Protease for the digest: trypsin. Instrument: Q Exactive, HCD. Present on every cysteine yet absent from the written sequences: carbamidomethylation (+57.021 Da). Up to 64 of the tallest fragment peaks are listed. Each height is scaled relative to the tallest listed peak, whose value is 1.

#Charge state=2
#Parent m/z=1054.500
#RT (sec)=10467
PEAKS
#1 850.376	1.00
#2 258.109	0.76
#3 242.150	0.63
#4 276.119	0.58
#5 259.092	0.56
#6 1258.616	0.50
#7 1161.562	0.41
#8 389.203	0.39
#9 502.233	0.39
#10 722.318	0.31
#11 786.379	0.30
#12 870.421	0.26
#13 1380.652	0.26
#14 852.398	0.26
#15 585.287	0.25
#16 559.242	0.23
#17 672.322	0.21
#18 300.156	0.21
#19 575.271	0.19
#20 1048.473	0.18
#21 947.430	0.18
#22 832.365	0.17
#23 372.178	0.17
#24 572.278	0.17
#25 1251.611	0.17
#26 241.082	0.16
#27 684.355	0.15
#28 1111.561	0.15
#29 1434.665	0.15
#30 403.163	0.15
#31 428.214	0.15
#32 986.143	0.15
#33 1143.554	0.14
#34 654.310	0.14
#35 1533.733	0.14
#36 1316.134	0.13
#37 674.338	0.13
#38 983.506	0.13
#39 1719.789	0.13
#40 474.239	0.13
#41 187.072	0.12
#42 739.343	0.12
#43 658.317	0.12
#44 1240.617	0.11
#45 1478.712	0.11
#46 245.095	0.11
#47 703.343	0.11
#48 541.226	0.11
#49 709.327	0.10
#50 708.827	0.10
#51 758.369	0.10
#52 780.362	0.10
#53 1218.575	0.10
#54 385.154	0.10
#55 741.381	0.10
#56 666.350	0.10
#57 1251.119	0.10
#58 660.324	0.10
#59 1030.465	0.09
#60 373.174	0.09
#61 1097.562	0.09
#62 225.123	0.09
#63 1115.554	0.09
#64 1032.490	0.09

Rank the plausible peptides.
M(ox)PSAVGYQPTLGTDVGELQE (highly likely) / MP(ox)SAVGYQPTLGTDVGELQE (less likely)
Localization is not certain.

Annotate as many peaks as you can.
187.07 -> int. GE; 242.15 -> int. LQ; 245.10 -> b2; 258.11 -> y2-H2O; 259.09 -> y2-NH3; 276.12 -> y2; 300.16 -> int. GEL; 372.18 -> y3-NH3; 373.17 -> int. GTDV; 385.15 -> b4-H2O; 389.20 -> y3; 403.16 -> b4; 428.21 -> int. GELQ; 474.24 -> a5; 502.23 -> b5; 575.27 -> y5; 585.29 -> int. PTLGTD; 658.32 -> b7-CH4SO; 674.34 -> y6; 722.32 -> b7; 786.38 -> b8-CH4SO; 832.37 -> b8-H2O; 850.38 -> b8; 947.43 -> b9; 1030.47 -> b10-H2O; 1048.47 -> b10; 1097.56 -> b11-CH4SO; 1143.55 -> b11-H2O; 1161.56 -> b11; 1218.58 -> b12; 1240.62 -> y12-H2O; 1258.62 -> y12; 1434.67 -> b14; 1533.73 -> b15; 1719.79 -> b17

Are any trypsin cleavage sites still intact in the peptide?
No, none.